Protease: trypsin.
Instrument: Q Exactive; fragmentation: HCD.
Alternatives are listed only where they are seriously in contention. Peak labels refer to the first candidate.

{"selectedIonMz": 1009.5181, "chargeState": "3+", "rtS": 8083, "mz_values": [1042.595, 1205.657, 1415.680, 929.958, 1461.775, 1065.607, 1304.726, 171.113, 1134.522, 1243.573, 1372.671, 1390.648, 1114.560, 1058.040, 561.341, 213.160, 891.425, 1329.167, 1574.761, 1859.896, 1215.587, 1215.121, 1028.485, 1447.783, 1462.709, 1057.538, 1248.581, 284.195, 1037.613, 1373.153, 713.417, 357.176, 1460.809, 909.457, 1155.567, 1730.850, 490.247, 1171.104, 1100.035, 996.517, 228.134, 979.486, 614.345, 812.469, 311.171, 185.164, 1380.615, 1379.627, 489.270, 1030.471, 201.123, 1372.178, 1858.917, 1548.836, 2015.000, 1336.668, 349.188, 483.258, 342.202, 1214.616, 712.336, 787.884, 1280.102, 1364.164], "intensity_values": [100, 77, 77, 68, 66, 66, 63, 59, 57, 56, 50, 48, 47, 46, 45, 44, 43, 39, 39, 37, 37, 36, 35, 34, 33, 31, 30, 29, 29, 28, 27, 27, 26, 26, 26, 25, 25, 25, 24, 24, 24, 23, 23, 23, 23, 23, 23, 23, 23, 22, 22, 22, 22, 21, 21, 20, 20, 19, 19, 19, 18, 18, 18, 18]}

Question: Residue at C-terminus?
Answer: The residue is lysine (K).

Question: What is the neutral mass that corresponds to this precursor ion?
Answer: 3025.532 Da, obtained as 3 × (m/z − 1.00728).

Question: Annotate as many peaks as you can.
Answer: 349.188 -> y3 +AMK | 891.425 -> y9 | 1028.485 -> y10 +H | 1243.573 -> y13 +GSA | 1390.648 -> y14 +F | 1574.761 -> y16 +LA | 787.884 -> y16 2+ | 1730.850 -> y18 +GV | 1858.917 -> y20 +GA | 929.958 -> y20 2+ | 979.486 -> y21 2+ +V | 2015.000 -> y22 +G | 1057.538 -> y23 2+ +V | 1114.560 -> y24 2+ +N | 1171.104 -> y25 2+ +L | 1214.616 -> y26 2+ +S | 1372.178 -> y30 2+ | 171.113 -> b2 +AV | 284.195 -> b3 +I | 1548.836 -> b18-NH3 | 228.134 -> VGA internal | 1058.040 -> y23 2+ 13C | 1215.121 -> y26 2+ 13C | 1372.671 -> y30 2+ 13C

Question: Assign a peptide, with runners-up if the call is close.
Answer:
1. AVISGGNSLNVGVGAGVLAFGSAHGGALEDAMK 0.99

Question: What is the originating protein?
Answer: citrate synthase (unknown stereospecificity) (gltA, O66541), residues 77 to 109.

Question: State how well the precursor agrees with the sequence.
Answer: Error in ppm: +1.1 (calculated m/z 1009.5170).